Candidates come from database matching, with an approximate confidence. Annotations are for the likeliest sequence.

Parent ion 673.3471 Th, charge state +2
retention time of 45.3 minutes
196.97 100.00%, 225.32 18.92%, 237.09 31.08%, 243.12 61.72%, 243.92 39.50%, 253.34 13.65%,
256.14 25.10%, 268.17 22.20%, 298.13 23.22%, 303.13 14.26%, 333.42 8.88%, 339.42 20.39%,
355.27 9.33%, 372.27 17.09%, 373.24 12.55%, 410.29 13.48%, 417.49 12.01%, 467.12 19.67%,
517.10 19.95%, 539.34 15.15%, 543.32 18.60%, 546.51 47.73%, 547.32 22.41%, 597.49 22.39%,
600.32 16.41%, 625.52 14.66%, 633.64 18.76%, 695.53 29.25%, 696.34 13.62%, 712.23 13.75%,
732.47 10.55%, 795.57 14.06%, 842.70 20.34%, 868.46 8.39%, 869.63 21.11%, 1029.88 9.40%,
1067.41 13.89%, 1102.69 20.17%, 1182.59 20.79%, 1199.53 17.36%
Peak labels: 417.49 y3 +IER, 546.51 y4 +E, 633.64 y5 +S, 732.47 y6 +V, 243.12 b2 +EI, 372.27 b3 +E, 225.32 b2-H2O, 695.53 b6-H2O, 547.32 y4 M+1, 696.34 b6-H2O M+1
Candidate sequences:
* EIELEVSEIER (confidence 99%)
PTMs: none
Theoretical neutral mass: 1344.6773 Da
Mass error: +1.8 ppm
Share of listed intensity explained: 29%
Measured neutral mass: 1344.680 Da
Order taken from the database: E1-I2, L4-E5, I9-R11

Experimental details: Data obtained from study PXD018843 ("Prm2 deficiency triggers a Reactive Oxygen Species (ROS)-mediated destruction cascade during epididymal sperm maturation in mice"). Species: Mus musculus. Digestion: trypsin. Run on LTQ Orbitrap Elite, fragmented with CID. Fragment tolerance: 0.5 m/z.